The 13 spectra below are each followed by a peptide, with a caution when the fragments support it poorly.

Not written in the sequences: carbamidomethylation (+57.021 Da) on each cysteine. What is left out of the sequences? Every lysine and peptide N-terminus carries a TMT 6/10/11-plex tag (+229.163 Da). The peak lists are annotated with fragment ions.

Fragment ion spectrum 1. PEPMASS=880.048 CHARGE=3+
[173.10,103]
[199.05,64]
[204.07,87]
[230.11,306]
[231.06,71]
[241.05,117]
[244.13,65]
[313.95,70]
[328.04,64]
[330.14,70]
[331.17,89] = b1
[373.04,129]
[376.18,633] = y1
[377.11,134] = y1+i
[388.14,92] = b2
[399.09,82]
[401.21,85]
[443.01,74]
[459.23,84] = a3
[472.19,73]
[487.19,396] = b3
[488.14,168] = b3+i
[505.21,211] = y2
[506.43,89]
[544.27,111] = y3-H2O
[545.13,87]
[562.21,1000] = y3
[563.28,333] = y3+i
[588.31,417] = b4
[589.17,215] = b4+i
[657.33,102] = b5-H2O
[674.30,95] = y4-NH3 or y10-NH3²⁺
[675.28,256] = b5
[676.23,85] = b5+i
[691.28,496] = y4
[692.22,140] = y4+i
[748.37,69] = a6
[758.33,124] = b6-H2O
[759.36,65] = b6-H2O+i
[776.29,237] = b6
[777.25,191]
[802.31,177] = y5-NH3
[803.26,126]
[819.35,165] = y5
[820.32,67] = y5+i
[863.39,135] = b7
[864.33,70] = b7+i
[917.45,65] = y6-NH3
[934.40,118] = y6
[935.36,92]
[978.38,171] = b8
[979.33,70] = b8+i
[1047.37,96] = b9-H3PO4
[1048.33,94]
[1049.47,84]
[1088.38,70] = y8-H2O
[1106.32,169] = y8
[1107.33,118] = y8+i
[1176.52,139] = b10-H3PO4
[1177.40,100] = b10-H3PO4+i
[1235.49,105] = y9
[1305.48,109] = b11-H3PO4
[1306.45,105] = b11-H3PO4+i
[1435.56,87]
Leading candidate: TGVTSTSDS(+79.97)EEEGDDQEGEK (95%)

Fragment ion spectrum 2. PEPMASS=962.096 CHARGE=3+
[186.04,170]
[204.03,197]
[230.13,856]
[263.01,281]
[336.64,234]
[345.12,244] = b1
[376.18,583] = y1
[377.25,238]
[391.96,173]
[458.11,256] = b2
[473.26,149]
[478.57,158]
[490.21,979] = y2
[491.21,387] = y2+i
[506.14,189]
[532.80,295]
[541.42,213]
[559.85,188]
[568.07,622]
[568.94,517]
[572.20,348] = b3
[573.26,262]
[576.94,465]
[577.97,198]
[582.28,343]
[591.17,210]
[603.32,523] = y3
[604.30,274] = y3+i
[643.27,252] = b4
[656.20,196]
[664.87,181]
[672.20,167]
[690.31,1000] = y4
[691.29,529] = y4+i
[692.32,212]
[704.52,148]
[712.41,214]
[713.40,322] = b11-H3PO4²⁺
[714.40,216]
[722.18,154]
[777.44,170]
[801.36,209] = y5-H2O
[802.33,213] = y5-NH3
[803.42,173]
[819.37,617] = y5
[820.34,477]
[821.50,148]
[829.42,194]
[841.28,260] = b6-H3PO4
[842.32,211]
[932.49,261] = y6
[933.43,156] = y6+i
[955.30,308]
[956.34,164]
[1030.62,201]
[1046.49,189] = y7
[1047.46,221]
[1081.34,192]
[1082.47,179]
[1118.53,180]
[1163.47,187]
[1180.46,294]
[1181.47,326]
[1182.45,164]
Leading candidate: DINAS(+79.97)ENGS(+79.97)VM(+15.99)DEANLESLNK (99%)

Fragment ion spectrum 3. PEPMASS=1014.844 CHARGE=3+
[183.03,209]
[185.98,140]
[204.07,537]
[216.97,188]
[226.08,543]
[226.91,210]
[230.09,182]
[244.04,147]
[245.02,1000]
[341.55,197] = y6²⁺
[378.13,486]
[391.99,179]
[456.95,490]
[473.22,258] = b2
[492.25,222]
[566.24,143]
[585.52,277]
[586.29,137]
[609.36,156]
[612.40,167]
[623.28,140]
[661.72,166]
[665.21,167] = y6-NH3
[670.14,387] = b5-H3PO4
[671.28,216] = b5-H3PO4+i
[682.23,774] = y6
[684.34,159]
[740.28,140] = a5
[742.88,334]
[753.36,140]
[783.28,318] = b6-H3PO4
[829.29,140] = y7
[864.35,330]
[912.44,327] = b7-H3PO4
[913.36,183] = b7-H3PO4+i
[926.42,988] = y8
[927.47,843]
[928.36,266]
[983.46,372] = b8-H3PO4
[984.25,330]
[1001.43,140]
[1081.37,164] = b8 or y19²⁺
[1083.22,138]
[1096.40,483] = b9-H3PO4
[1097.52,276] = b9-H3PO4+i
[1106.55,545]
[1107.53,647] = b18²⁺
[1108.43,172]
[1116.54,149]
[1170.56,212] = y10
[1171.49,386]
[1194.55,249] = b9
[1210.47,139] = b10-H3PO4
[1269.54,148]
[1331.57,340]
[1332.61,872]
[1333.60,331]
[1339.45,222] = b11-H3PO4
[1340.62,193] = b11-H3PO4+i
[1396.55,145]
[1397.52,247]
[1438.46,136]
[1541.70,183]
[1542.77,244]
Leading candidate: ENAGS(+79.97)LEAINEPIPQPM(+15.99)PFPPSIIR (99%)

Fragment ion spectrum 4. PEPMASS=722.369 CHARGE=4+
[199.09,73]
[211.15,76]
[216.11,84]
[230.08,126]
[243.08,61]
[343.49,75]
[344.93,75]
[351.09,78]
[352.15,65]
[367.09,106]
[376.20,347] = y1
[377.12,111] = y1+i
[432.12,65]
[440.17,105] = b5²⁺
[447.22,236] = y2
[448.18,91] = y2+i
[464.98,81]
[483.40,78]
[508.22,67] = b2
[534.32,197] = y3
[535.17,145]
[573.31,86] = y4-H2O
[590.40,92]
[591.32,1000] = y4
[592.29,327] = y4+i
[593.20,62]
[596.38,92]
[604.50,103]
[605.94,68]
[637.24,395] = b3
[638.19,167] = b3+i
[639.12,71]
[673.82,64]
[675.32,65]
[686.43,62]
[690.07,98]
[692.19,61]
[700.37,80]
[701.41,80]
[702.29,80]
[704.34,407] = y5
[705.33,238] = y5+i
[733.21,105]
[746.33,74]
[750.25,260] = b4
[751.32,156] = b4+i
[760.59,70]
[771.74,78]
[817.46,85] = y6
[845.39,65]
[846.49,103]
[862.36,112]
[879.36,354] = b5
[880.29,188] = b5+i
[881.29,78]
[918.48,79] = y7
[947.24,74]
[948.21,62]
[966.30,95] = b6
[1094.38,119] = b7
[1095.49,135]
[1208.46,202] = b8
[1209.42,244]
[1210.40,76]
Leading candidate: DYEIESQNPLAS(+79.97)PTNTLLGSAK (90%); else DYEIESQNPLASPT(+79.97)NTLLGSAK (5%)
Same sequence; the site is what is uncertain.

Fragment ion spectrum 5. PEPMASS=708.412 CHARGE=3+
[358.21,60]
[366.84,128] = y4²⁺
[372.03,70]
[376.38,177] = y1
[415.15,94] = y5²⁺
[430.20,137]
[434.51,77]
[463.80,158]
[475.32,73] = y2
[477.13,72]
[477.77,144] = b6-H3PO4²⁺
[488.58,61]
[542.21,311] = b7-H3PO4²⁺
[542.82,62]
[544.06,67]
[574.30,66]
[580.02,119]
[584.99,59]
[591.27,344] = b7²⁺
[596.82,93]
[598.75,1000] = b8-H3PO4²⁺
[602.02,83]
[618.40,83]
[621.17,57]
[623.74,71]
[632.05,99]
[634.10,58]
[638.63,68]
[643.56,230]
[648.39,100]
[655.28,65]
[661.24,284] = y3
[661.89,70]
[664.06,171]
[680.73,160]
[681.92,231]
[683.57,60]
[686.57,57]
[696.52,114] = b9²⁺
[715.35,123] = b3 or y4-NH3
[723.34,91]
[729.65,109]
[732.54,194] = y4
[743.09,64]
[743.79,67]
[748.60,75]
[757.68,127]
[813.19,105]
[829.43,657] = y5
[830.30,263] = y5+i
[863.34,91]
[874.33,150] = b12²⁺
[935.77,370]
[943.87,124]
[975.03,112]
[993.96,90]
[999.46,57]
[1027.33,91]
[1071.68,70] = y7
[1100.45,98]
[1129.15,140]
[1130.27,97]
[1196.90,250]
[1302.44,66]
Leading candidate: KGAGS(+79.97)LELPAWVK (99%)

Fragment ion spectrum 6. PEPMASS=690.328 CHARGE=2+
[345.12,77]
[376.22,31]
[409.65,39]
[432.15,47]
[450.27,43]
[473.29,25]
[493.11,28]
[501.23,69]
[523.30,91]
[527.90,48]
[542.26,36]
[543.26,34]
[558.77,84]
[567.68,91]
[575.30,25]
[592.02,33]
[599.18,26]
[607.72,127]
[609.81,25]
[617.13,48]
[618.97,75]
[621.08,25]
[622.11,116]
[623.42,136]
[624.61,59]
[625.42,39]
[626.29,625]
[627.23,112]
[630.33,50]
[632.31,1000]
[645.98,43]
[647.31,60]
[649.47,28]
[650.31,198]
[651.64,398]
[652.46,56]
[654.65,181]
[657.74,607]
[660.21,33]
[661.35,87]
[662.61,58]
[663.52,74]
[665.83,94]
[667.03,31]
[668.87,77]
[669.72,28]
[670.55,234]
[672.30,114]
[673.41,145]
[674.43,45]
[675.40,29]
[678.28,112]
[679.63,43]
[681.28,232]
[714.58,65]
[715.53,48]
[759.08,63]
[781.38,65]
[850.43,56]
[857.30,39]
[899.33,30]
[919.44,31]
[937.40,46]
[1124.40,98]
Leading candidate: unknown

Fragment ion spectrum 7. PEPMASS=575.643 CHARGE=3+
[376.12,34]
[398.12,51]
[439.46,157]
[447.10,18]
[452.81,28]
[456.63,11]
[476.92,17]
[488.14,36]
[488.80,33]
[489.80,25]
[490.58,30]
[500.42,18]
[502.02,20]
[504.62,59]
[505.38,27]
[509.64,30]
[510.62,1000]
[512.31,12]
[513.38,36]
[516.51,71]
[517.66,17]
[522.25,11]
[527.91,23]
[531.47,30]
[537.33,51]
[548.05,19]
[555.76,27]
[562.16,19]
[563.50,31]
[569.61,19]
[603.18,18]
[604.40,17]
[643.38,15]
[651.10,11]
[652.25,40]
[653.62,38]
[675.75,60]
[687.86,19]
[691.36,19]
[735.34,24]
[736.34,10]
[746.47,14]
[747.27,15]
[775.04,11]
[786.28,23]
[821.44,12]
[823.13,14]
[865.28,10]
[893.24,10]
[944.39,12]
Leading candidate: no confident match

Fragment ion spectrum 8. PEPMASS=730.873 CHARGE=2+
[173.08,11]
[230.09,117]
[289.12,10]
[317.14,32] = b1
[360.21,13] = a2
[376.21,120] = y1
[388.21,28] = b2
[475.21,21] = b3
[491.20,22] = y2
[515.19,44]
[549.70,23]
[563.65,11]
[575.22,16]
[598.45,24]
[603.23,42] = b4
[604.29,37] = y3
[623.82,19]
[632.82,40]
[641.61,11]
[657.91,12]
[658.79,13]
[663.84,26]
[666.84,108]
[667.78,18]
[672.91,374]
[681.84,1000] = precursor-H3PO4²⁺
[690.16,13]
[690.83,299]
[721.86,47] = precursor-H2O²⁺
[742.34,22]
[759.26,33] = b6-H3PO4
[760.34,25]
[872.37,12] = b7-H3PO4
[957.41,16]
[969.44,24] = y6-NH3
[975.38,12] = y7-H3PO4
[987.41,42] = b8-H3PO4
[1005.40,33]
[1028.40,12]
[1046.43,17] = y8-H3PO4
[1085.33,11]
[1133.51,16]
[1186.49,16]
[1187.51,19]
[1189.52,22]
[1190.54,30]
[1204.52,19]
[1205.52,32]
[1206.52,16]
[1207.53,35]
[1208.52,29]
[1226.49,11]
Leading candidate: SASQSS(+79.97)LDK (85%); else SASQS(+79.97)SLDK (15%)
Same sequence; the site is what is uncertain.

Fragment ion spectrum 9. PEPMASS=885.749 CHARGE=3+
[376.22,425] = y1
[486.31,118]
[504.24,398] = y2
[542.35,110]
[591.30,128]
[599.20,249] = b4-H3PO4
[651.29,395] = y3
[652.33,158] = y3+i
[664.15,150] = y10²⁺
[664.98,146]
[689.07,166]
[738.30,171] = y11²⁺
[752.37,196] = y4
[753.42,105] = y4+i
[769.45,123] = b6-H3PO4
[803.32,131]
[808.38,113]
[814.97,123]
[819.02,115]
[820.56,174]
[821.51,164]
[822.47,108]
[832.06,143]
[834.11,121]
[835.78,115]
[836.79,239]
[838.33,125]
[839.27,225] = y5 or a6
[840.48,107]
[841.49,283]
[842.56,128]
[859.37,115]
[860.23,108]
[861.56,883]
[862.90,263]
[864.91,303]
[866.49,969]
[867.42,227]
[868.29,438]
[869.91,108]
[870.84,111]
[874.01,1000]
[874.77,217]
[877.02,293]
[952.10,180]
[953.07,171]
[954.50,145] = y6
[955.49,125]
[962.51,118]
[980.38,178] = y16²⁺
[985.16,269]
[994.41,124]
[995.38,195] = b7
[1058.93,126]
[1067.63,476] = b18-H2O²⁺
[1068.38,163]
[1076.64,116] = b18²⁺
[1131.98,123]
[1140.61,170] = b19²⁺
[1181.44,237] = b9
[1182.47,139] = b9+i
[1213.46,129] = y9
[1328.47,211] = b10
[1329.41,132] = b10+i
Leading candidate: SNS(+79.97)VGIQDAFNDGSDSTFQK (70%); else S(+79.97)NSVGIQDAFNDGSDSTFQK (30%)
Same sequence; the site is what is uncertain.

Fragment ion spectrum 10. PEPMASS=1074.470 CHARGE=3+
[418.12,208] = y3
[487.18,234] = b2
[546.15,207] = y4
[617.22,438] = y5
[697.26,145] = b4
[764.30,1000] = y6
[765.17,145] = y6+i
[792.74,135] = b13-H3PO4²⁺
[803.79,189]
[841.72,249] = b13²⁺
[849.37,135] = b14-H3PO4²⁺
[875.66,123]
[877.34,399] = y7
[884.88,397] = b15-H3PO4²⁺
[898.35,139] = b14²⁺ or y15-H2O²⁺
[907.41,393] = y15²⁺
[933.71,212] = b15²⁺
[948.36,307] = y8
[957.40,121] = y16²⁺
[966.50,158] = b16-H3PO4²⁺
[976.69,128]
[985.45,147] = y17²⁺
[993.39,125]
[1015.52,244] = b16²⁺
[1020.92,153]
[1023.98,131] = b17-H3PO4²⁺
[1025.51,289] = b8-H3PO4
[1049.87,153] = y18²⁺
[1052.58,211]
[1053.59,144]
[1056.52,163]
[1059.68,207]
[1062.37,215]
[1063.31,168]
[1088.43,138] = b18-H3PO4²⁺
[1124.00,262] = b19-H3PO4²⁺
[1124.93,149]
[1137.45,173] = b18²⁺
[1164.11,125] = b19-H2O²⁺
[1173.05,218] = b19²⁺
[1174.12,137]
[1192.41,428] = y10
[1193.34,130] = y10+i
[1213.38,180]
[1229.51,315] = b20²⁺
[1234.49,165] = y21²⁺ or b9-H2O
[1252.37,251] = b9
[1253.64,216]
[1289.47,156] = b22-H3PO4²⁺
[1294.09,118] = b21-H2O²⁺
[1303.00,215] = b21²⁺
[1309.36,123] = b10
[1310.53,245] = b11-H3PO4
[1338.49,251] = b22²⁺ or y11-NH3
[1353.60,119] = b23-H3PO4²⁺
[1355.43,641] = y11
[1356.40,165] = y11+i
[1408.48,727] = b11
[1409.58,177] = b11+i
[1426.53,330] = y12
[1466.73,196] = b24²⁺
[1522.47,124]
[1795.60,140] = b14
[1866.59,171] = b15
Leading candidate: QEPLGS(+79.97)DSEGVNCLAYDEAIM(+15.99)AQQDR (85%); else QEPLGSDS(+79.97)EGVNCLAYDEAIM(+15.99)AQQDR (15%)
Same sequence; the site is what is uncertain.

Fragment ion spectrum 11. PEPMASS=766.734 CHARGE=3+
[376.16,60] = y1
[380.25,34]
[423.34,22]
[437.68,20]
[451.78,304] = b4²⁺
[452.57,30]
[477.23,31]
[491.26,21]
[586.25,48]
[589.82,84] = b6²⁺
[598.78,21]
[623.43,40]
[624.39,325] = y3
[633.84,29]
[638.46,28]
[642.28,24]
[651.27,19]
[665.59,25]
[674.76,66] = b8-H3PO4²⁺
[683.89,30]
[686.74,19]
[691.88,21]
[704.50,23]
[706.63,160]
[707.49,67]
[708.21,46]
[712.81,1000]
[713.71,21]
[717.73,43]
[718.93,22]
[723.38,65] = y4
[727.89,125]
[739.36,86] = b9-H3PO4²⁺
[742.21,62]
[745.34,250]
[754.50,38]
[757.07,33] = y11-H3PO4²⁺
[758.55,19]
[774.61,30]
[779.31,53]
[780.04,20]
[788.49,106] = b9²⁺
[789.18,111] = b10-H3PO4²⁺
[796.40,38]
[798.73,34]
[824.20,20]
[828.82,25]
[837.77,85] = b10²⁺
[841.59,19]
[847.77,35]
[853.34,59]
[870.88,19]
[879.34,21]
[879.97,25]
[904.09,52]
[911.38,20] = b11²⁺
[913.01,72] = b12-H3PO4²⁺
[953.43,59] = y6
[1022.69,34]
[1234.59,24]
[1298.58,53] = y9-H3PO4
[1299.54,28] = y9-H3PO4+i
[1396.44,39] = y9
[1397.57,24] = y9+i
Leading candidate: KTVDM(+15.99)ES(+79.97)TEVFTK (80%); else KTVDM(+15.99)EST(+79.97)EVFTK (20%)
Same sequence; the site is what is uncertain.

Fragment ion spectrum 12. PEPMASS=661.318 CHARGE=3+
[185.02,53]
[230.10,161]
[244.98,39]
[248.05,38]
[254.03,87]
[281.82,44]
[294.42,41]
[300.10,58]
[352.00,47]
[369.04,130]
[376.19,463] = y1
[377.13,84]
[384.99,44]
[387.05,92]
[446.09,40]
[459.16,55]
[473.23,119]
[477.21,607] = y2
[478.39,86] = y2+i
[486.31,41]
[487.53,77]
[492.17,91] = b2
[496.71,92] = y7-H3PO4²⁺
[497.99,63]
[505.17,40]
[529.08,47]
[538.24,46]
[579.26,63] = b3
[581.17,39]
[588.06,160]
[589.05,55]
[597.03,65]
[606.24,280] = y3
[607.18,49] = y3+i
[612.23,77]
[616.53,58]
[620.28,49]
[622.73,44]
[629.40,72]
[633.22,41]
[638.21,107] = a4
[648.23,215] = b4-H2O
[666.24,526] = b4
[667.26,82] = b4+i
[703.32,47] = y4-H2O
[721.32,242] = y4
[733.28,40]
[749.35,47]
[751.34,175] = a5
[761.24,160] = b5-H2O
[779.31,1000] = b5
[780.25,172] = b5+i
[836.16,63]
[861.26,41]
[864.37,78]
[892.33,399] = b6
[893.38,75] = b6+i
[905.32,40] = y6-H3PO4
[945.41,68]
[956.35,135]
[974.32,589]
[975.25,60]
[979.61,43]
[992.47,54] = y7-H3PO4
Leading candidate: FDSSLLSS(+79.97)DDETK (80%); else FDSSLLS(+79.97)SDDETK (20%)
Same sequence; the site is what is uncertain.

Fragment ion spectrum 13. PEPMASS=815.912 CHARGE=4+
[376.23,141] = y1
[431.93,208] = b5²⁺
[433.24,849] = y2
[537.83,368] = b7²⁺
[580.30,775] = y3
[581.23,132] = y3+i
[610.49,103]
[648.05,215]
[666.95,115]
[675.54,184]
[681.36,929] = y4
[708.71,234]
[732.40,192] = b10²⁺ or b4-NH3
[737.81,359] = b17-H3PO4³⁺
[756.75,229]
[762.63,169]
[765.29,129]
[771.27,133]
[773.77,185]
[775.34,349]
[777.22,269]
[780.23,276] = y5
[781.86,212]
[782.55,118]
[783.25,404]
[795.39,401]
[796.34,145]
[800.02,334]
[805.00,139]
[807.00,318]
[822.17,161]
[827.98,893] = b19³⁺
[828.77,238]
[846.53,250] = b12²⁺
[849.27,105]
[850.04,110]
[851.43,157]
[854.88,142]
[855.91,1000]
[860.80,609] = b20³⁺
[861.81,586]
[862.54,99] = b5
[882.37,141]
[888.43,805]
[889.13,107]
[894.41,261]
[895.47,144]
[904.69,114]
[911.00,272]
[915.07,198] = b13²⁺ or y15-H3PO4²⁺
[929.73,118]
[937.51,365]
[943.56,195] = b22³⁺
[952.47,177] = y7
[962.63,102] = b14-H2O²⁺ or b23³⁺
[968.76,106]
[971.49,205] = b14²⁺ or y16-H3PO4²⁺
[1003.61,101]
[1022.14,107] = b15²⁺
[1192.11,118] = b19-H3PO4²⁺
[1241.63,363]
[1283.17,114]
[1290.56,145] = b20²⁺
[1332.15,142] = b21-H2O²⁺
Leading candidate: RFESIPDM(+15.99)LELDHLTVS(+79.97)GDVTFGK (90%); else RFESIPDM(+15.99)LELDHLT(+79.97)VSGDVTFGK (10%)
Same sequence; the site is what is uncertain.

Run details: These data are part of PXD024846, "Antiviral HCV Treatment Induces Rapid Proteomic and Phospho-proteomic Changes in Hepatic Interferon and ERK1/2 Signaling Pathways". Material from Homo sapiens was analysed. Acquisition was done on Orbitrap Fusion. Fragment tolerance: 0.5 m/z.